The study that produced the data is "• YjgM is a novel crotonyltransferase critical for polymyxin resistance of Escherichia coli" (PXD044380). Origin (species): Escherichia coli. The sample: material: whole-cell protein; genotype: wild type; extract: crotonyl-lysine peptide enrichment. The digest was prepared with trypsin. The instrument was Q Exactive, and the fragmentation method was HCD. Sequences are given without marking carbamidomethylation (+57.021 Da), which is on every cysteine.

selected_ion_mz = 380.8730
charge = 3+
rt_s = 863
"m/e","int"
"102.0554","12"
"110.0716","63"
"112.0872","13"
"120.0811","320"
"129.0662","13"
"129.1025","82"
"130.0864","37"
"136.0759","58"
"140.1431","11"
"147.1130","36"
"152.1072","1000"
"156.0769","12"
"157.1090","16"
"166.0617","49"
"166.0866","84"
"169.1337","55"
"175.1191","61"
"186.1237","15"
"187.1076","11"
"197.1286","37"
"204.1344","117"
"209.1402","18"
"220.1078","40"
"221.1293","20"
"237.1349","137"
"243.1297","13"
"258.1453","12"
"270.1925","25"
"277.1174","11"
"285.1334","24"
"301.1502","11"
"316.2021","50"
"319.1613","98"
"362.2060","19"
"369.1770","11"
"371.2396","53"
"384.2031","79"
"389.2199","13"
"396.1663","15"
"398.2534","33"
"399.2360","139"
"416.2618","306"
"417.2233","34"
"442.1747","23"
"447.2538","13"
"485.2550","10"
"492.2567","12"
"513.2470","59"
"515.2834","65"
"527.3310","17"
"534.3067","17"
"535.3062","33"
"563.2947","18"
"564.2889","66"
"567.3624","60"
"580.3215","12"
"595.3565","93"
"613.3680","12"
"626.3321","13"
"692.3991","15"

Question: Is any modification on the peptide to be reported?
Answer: Yes. Present: crotonylation on K6.

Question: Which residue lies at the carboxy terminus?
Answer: Lysine, i.e. K.

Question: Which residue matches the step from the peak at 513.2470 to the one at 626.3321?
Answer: The gap amounts to 113.0851; the matching residue is leucine or isoleucine (L/I) at residue mass 113.0841.

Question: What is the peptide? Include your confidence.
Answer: VHFEIK(cr)DGK
P(correct): 0.99

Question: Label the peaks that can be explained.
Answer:
ion	m/z
y1	147.1130
y2	204.1344
y3	319.1613
y4	515.2834
y4^2	258.1453
b2	237.1349
b3	384.2031
b4	513.2470
b5	626.3321
y1-H2O	129.1025
y1-NH3	130.0864
y2-H2O	186.1237
y2-NH3	187.1076
y3-H2O	301.1502
a2	209.1402
a4	485.2550
internal K(cr)DG	369.1770
imm. E	102.0554
imm. H	110.0716
imm. F	120.0811

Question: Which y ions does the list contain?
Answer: y1, y2, y3 and y4.